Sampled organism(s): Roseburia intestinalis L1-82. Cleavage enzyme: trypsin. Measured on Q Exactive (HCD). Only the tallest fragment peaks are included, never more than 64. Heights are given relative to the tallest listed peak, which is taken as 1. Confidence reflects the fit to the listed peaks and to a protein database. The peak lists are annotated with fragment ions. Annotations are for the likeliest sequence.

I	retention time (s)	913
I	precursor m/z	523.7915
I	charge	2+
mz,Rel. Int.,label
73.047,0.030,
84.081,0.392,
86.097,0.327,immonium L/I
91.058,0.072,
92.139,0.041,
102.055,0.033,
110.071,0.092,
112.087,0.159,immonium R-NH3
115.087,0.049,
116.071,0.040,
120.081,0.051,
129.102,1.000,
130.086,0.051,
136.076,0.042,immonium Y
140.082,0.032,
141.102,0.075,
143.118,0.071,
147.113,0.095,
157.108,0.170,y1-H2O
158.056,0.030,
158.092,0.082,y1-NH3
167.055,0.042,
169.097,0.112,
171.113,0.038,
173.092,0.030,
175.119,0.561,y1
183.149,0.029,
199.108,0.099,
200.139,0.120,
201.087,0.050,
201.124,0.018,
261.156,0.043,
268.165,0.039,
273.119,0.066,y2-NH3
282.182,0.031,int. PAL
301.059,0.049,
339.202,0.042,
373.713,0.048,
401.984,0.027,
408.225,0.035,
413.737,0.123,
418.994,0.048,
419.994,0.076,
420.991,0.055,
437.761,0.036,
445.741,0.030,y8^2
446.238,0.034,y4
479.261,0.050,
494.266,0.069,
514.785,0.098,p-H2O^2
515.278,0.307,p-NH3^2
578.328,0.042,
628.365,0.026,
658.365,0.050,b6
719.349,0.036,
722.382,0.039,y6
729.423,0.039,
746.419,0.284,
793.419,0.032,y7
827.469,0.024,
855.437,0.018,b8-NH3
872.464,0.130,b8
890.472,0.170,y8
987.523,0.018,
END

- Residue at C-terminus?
  R = arginine.

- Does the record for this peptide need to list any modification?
  No reportable modification.

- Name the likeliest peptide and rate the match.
  #1 RPALYGVDR, probability 99%
Probable second peptide in the scan: VAKPAVAFGGK (2+), giving y1 147.113, b2 171.113, y3 261.156, y4 408.225, y5 479.261, y6 578.328, y8 746.419